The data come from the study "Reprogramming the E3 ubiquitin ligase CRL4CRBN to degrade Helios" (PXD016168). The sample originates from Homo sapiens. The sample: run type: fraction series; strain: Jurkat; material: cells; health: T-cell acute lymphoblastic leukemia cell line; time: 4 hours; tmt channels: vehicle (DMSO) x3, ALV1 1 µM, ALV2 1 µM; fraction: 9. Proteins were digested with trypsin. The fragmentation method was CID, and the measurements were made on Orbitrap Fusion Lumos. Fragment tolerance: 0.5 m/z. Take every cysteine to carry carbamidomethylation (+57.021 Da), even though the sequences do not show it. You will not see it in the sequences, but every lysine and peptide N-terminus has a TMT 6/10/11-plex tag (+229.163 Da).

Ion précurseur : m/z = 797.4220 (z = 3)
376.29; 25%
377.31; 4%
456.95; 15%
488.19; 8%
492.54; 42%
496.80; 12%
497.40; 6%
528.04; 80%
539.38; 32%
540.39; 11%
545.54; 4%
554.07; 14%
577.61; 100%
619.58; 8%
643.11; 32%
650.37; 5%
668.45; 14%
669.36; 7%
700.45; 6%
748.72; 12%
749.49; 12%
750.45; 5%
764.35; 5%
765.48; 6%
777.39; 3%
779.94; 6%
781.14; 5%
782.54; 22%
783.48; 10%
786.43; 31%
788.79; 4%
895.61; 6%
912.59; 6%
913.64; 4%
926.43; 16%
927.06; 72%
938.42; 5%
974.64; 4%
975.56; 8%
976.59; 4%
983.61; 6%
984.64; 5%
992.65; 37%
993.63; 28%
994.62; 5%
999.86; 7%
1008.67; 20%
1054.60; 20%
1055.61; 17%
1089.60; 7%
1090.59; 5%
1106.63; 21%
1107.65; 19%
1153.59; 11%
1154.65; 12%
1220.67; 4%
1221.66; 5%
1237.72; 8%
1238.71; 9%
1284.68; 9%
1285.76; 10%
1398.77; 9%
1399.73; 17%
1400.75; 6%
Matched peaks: 577.61 (b9++), 528.04 (b8++), 492.54 (b7++), 992.65 (y6), 643.11 (b10++), 539.38 (y2), 993.63 (y6 isotope), 376.29 (y1), 782.54 (y4), 1106.63 (y7), 1054.60 (b8), 1055.61 (b8 isotope), 456.95 (b6++), 554.07 (y7++), 668.45 (y3), 748.72 (b12++), 496.80 (y6++), 540.39 (y2 isotope), 1153.59 (b9), 783.48 (y4 isotope), 1398.77 (b11), 1284.68 (b10), 975.56 (y6-NH3), 619.58 (y8++), 1237.72 (y8), 669.36 (y3 isotope), 1089.60 (y7-NH3), 895.61 (y5), 765.48 (y4-NH3), 983.61 (b7), 912.59 (b6), 1090.59 (y7-NH3 isotope), 650.37 (b4), 984.64 (b7 isotope), 974.64 (y6-H2O), 377.31 (y1 isotope), 913.64 (b6 isotope), 976.59 (y6-NH3 isotope), 1220.67 (y8-NH3)
Candidate: AYGEVYAAVMNPINEYK, very strong
Matched intensity: 69%
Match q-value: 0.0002
Protein: Conserved oligomeric Golgi complex subunit 6 (COG6, Q9Y2V7)
Residues: 623-639